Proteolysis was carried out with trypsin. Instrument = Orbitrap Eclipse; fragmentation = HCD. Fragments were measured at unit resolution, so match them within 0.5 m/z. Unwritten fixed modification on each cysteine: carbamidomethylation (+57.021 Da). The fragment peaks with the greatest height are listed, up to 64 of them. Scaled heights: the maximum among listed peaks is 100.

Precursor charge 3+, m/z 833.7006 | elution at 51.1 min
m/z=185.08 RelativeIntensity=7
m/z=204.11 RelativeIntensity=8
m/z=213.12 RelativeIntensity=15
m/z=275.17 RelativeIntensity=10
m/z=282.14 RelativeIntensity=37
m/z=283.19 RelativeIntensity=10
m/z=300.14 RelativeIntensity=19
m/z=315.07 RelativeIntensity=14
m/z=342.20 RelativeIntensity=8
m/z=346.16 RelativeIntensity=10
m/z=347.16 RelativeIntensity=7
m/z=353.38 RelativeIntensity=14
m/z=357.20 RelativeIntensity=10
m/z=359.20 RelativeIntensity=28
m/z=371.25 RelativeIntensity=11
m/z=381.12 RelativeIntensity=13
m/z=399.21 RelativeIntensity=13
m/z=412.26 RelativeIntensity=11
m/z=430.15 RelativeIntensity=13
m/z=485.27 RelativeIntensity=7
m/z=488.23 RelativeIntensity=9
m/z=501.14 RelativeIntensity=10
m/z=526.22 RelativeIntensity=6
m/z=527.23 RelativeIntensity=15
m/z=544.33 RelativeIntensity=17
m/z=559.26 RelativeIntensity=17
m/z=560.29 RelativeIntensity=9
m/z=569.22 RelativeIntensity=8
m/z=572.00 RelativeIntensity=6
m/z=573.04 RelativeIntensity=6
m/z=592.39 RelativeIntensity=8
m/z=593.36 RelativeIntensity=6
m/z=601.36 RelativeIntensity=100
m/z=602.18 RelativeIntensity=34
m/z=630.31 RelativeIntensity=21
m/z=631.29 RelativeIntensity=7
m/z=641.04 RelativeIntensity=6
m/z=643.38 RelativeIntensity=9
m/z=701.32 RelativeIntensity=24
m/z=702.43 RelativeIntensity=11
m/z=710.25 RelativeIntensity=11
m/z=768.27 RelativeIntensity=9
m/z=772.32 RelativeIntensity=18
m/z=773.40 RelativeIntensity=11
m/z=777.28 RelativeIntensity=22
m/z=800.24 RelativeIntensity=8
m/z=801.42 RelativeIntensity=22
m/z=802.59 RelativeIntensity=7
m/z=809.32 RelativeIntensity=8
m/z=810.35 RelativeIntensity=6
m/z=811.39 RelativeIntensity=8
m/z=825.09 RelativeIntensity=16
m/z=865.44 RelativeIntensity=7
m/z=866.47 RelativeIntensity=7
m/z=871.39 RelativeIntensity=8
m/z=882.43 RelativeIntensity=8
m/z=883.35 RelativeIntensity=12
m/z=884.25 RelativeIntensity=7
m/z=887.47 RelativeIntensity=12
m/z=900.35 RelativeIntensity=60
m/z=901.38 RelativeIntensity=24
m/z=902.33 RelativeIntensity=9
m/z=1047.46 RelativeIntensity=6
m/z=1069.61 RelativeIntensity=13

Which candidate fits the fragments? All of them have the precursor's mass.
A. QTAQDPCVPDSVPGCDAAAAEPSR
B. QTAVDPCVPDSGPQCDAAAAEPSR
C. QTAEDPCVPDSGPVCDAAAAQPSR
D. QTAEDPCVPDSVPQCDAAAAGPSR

Choice A, QTAQDPCVPDSVPGCDAAAAEPSR. Matching b and y ions: 14 for A, 9 for B, 7 for C and 7 for D.

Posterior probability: 99%
Peaks accounted for: y3 (359.20); y4 (488.23); y5 (559.26); y6 (630.31); y7 (701.32); y8 (772.32); y9 (887.47); y10 (1047.46); y12(2+) (601.36); y16(2+) (800.24); b5 (544.33); b7 (801.42); b8 (900.35); y3-17 (342.20); y12-18(2+) (592.39); b2-17 (213.12); b4-17 (412.26); b5-18 (526.22); b5-17 (527.23); b8-18 (882.43); b8-17 (883.35); y6 M+1 (631.29); y7 M+1 (702.43); y8 M+1 (773.40); b7 M+1 (802.59); b8-17 M+1 (884.25); b8 M+1 (901.38)